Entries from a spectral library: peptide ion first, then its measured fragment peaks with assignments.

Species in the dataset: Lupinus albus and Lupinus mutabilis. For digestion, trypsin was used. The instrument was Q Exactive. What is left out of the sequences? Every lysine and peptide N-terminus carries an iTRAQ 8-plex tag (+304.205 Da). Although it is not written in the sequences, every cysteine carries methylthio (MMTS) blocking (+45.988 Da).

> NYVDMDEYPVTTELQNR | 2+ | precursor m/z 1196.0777
136.078 14 imm. Y
143.107 17
145.107 25
175.122 22 y(1)
201.186 23
219.189 18
272.133 10 y(2)-NH3
289.164 8 y(2)
305.213 11 tag ion
391.258 8 a(1)
419.256 96 b(1)
530.307 26 y(4)
554.325 39 a(2)
582.320 65 b(2)
653.399 13 a(3)
659.350 11 y(5)
681.387 47 b(3)
760.395 13 y(6)
796.414 82 b(4)
861.446 25 y(7)
927.456 14 b(5)
1040.525 9
1042.482 52 b(6)
1057.565 100 y(9)
1171.525 39 b(7)
1187.068 77 parent-H2O++
1220.630 46 y(10)
1306.604 11
1331.649 12 y(11)-H2O
1334.586 50 b(8)
1349.668 70 y(11)
1464.696 29 y(12)
1530.705 11 b(10)
1595.739 67 y(13)
1710.766 68 y(14)
1809.832 41 y(15)
1972.895 36 y(16)
2086.943 91
2172.920 11
2248.022 17
Posterior probability: 99%

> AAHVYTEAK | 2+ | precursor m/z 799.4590
101.045 12
141.098 13
143.107 44
145.107 52
147.112 13
161.113 12
163.111 20
188.137 10
201.184 100
203.186 16
219.196 76
221.196 13
228.082 10
285.104 28
305.213 24 tag ion
376.251 72 b(1)
447.288 58 b(2)
451.318 40 y(1)
522.356 22 y(2)
548.376 10
556.354 21 a(3)
584.347 76 b(3)
655.424 11 a(4)
683.416 45 b(4)
685.333 10
690.372 14
752.446 20 y(4)
790.462 18 parent-H2O++
846.480 23 b(5)
915.508 48 y(5)
1014.581 25 y(6)
1147.598 15 b(8)
1151.634 33 y(7)
1222.678 23 y(8)
1275.697 10
1293.718 97
1377.714 10
1379.737 31
1435.811 18
1453.837 26
Posterior probability: 99%

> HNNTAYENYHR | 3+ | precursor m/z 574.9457
136.078 69 imm. Y
141.096 14
143.103 19
145.106 37
153.109 17
159.106 14
161.111 18
165.120 37
175.121 100 y(1)
201.184 33
219.196 33
221.641 40 b(1)++
278.662 43 b(2)++
305.213 30 tag ion
312.163 33
321.686 36
335.684 59 b(3)++
354.711 15
364.193 20
368.688 19
375.201 27
377.201 79 b(4)-H2O++
386.206 27 b(4)++
399.721 20
414.275 22 a(1)
421.726 24 b(5)++
433.271 35
442.272 59 b(1)
475.240 43 y(3)
477.208 28
512.260 23
538.239 18
560.943 27
566.946 27
589.283 27 y(4)
677.310 24
718.328 40 y(5)
881.392 80 y(6)
952.426 59 y(7)
1053.478 21 y(8)
Posterior probability: 99%

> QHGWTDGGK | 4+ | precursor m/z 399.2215
101.080 7
102.065 9
130.073 53
136.078 15
139.091 8
141.097 10
143.105 20
145.103 27
147.112 10
153.111 100
159.095 29
163.111 12
171.091 7
188.136 14
201.184 64
203.183 16
205.191 18
219.196 37
221.184 10
223.192 11
226.157 13
257.157 9
263.153 8
285.669 20 b(2)++
305.210 24 tag ion
314.180 36 b(3)++
369.259 18
376.245 15
384.215 14
393.220 19
407.216 10 b(4)++
413.225 15
420.238 8
433.270 46 b(1)
448.738 12 b(5)-H2O++
451.317 56 y(1)
508.339 9 y(2)
515.256 11 b(6)++
570.329 11 b(2)
627.350 14 b(3)
Posterior probability: 99%

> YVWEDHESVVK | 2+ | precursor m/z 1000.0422
141.098 7
143.105 21
145.108 24
147.110 8
161.114 5
163.113 5
201.186 33
203.186 9
205.182 7
219.196 26
221.196 7
305.212 14 tag ion
362.233 6
404.281 6
433.269 6 y(5)++
451.318 39 y(1)
468.276 18 b(1)
546.355 5
550.386 7 y(2)
567.351 10 b(2)
661.383 13
732.417 7
824.514 5
868.434 17
887.489 23
890.949 9
892.453 6
967.530 7
981.532 6
991.027 7 parent-H2O++
993.035 7
1002.053 100
1116.621 15
1174.593 5
1342.722 8
1531.784 6
1548.758 5 b(10)
1694.870 24
1698.896 15
1780.869 7
Posterior probability: 99%

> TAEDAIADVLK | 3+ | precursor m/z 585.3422
102.058 9
130.070 13
136.078 9
139.089 7
143.105 10
145.107 16
149.119 5
159.094 24
185.130 7
187.102 15
199.115 5
201.175 26
203.186 5
205.193 10
215.119 7
219.196 27
221.196 5
223.203 10
300.158 7
305.212 13 tag ion
361.193 7
388.258 5
396.707 16
406.260 8 b(1)
451.317 88 y(1)
477.297 9 b(2)
564.401 63 y(2)
606.338 8 b(3)
663.432 13
721.366 55 b(4)
764.407 6 a(5)
775.425 15
778.420 36
792.402 100 b(5)
849.536 14 y(5)
876.429 6
888.509 5
905.484 16 b(6)
976.524 6 b(7)
1091.550 40 b(8)
Posterior probability: 99%